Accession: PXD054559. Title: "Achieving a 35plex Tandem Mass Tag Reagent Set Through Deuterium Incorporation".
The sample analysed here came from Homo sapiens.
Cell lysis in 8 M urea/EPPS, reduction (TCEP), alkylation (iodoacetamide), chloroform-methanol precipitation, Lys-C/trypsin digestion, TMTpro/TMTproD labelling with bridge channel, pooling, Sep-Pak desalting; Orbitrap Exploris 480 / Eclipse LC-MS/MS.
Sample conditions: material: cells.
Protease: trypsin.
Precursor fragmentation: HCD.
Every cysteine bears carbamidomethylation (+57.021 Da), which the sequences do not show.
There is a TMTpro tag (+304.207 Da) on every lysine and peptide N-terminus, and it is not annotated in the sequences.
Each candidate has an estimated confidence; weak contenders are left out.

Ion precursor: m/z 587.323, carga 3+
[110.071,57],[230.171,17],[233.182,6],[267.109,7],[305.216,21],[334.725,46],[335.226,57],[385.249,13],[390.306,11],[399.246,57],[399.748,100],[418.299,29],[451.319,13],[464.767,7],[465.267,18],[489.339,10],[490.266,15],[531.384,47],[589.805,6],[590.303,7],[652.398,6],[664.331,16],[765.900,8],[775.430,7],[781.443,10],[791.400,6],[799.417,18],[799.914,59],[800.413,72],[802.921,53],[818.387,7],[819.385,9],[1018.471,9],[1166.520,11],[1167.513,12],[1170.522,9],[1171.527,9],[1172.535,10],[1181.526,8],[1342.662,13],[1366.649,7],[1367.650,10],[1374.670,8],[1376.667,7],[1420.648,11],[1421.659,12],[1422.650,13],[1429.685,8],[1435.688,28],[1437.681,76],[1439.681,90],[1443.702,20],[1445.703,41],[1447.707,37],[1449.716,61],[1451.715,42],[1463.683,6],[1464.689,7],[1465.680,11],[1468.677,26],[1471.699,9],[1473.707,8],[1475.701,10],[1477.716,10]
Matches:
#1 IAYEFVEMK, carrying a sodium ion in place of a proton (+21.982 Da) at an undetermined site	25%
Assignments:
451.319	y1
490.266	y5++
1342.662	y8
418.299	b1
489.339	b2
652.398	b3
781.443	b4
390.306	a1
305.216	tag ion